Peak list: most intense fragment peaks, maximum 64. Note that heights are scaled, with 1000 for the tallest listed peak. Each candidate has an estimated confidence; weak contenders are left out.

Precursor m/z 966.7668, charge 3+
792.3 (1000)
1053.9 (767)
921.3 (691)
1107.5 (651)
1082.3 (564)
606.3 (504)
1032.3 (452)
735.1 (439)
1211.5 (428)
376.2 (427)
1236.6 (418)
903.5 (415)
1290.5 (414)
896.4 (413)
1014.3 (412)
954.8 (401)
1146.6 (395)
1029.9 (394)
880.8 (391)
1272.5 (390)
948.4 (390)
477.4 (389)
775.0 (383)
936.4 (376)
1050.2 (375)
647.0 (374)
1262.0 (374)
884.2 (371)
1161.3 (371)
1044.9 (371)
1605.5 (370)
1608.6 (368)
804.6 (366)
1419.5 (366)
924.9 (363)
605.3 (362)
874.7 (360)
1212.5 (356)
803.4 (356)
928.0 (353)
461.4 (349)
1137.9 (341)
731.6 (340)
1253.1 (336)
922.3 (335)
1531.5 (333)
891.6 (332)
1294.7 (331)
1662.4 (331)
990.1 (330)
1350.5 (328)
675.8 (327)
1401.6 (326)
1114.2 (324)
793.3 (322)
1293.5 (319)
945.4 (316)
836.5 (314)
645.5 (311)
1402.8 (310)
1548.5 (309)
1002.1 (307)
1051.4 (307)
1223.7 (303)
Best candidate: EESEEAK(+229.16)EEEEGGEGEEGEETK(+229.16)
Estimated confidence: 0.99
Monoisotopic mass: 2897.2827 Da
Precursor error: -1.4 ppm
Explained intensity: 52%
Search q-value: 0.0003
Protein: Neurofilament light polypeptide (NEFL, P07196)
Location: 500-521
Species: Homo sapiens
Order not fixed by the main ion series: S3-E8
Explained peaks: 376.2 is y1, 477.4 is y2, 606.3 is y3, 735.1 is y4, 792.3 is y5, 921.3 is y6, 1050.2 is y7, 1107.5 is y8, 1236.6 is y9, 1293.5 is y10, 1350.5 is y11, 675.8 is y11++, 1608.6 is y13, 880.8 is y20+++, 1161.3 is b8, 1290.5 is b9, 1419.5 is b10, 1548.5 is b11, 775.0 is b11++, 1605.5 is b12, 803.4 is b12++, 896.4 is b14++, 924.9 is b15++, 1053.9 is b17++, 1082.3 is b18++, 1211.5 is b20++, 1262.0 is b21++, 793.3 is y5 isotope, 922.3 is y6 isotope, 1051.4 is y7 isotope

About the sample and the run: Sampled organism(s): Homo sapiens. The proteins underwent trypsin digestion. Mass spectrometer Orbitrap Fusion, fragmentation CID. Fragment m/z values are accurate only to about 0.5.